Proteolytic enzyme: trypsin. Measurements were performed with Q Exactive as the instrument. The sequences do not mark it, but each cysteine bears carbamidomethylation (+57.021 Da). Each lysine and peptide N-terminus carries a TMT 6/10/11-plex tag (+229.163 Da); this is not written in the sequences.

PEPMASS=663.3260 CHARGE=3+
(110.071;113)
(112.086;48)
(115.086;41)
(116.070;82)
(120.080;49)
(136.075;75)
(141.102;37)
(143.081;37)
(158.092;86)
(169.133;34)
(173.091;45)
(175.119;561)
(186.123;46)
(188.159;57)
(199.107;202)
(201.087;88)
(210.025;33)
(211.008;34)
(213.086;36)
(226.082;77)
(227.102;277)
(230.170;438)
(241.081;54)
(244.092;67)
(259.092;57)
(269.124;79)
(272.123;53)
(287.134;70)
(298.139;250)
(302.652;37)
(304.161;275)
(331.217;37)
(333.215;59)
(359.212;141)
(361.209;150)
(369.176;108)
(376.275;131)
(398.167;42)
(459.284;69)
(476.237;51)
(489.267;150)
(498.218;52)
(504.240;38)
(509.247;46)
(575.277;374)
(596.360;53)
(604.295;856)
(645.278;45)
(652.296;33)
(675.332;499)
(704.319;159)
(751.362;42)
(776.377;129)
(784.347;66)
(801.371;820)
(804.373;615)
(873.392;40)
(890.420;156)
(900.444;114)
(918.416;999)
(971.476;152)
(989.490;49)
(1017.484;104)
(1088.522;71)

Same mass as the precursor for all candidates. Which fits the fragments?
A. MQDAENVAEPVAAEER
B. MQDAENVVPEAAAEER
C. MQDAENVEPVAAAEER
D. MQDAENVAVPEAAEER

Result: D, MQDAENVAVPEAAEER.

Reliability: very strong, 99%
Peak annotations: imm. R-NH3 112.086; internal AA-CO 115.086; internal AA 143.081; y(1)-NH3 158.092; internal AE-CO 173.091; y(1) 175.119; internal PE-CO 199.107; internal AE 201.087; internal PE 227.102; cleaved tag 230.170; internal EE-H2O 241.081; internal QD 244.092; internal EE 259.092; internal EAA 272.123; y(2)-NH3 287.134; internal PEA 298.139; y(2) 304.161; a(1) 333.215; b(1) 361.209; internal PEAA 369.176; b(2) 489.267; internal PEAAE 498.218; y(4) 504.240; y(5) 575.277; b(3) 604.295; b(4) 675.332; y(6) 704.319; a(5) 776.377; y(7)-NH3 784.347; y(7) 801.371; b(5) 804.373; a(6) 890.420; y(8) 900.444; b(6) 918.416; y(9) 971.476; a(7) 989.490; b(7) 1017.484; b(8) 1088.522